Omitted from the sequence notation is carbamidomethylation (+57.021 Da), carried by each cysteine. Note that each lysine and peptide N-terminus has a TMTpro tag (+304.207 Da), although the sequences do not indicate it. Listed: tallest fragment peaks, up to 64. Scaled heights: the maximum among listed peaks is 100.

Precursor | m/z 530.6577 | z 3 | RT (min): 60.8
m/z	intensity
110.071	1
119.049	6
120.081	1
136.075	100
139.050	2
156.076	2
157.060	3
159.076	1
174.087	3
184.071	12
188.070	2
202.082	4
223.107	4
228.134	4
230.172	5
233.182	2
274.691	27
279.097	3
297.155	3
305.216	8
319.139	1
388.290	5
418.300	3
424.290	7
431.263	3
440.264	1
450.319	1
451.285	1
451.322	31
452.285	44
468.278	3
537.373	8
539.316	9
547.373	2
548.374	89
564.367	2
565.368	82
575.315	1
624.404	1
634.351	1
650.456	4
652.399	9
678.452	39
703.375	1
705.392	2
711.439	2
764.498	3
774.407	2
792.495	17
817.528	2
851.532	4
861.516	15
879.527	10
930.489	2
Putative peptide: FIINSYPK
Confidence in the match: very strong
Also possible: nothing close
Modified residues: only the fixed ones
Chemical formula: C64[13C]14H122N12[15N]4O18
Calculated mass: 1588.9474 Da
Error: +2.4 ppm
Matched intensity: 85%
Cleavages seen: 7 of 7
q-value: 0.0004
Protein's organism: Homo sapiens
Neutral mass: 1588.951 Da
Fragment annotation:
* 136.08 = Imm-Y
* 548.37 = y2
* 565.37 = b2
* 452.29 = b1
* 678.45 = b3
* 451.32 = y1
* 274.69 = y2²⁺
* 792.50 = b4
* 861.52 = b5-H2O
* 184.07 = internal-NS-H2O
* 879.53 = b5
* 305.22 = cleaved tag
* 537.37 = a2
* 424.29 = a1
* 851.53 = a5
* 228.13 = internal-IN
* 650.46 = a3
* 202.08 = internal-NS
* 174.09 = internal-NS-CO
* 764.50 = a4
* 711.44 = y3
* 120.08 = Imm-F

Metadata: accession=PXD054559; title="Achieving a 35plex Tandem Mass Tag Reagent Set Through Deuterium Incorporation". The sample was prepared from Homo sapiens. Sample conditions: material: cells. Digested with trypsin. Ions fragmented via HCD.